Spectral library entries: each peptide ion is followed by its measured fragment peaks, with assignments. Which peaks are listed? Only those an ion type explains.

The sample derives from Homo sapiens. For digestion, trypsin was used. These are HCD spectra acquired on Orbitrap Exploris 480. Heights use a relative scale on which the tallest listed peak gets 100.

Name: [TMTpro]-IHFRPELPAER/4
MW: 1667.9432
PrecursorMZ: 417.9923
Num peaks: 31
110.071 90 Imm-H
112.087 7 Imm-R-NH3
120.081 14 Imm-F
141.102 5 int PA-CO
158.092 7 y(1)-NH3+
169.097 4 int PA
175.119 48 y(1)+
227.102 6 int PE
236.629 25 y(4)++
285.134 6 int HF
287.136 4 y(2)-NH3+
298.139 7 int PAE
304.161 11 y(2)+
304.174 5 int FR
305.214 100 tag ion
358.171 5 y(3)-NH3+
362.212 27 b(6)+++
375.198 46 y(3)+
390.303 96 a(1)+
421.253 18 b(4)-NH3++
429.767 6 b(4)++
455.224 10 y(4)-NH3+
472.250 79 y(4)+
484.269 8 y(8)++
534.298 6 b(6)-NH3++
542.814 83 b(6)++
555.355 10 b(2)+
557.803 29 y(9)++
599.355 10 b(7)++
626.330 18 y(10)++
811.429 21 y(7)+
Reliability: 0.99